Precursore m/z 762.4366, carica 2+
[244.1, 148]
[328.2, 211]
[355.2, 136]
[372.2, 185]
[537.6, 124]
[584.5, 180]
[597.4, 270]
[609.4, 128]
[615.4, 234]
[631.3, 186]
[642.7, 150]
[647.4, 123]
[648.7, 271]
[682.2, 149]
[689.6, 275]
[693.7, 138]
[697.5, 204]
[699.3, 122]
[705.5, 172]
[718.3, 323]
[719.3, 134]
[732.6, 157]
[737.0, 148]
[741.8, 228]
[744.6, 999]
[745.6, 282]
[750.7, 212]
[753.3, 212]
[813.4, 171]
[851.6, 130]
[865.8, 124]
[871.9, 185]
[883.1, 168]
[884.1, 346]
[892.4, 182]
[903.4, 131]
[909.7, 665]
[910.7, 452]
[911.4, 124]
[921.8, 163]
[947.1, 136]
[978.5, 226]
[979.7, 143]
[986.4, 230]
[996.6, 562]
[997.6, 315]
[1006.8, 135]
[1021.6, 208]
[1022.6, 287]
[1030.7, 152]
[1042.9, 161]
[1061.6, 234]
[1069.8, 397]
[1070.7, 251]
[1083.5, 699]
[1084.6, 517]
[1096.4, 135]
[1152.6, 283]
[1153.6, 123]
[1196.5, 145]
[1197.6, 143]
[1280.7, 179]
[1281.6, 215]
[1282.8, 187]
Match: LDVISSPDILVQPK
Certainty: almost certain, 99%
Not ruled out: none in contention
PTMs: none
Molecular formula: C69H118N16O22
Precursor error: -1.3 ppm
Matched intensity: 41%
Cleavages seen: 8 of 13
Measured neutral mass: 1522.859 Da
Order taken from the database: L1-V3, P7-D8, L10-V11, P13-K14
Peak annotations:
y2 244.1
y3 372.2
y5 584.5
y6 697.5
y8 909.7
y9 996.6
y10 1083.5
y11 1196.5
b3 328.2
b6 615.4
b11 1152.6
b12 1280.7
y3-17 355.2
y9-18 978.5
b6-18 597.4
precursor-18^2 753.3
y8+i 910.7
y9-18+i 979.7
y9+i 997.6
y10+i 1084.6
b11+i 1153.6

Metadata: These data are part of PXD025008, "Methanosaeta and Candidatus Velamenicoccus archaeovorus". Experimental condition: run type: fraction series; organism: Methanosaeta and Candidatus Velamenicoccus archaeovorus (enrichment culture); material: cells; medium: methanogenic medium with limonene as carbon source; fraction: gel slice 01. The digest was prepared with trypsin. Precursors were fragmented using CID; instrument: LTQ Orbitrap Velos. Fragment m/z values are accurate only to about 0.5.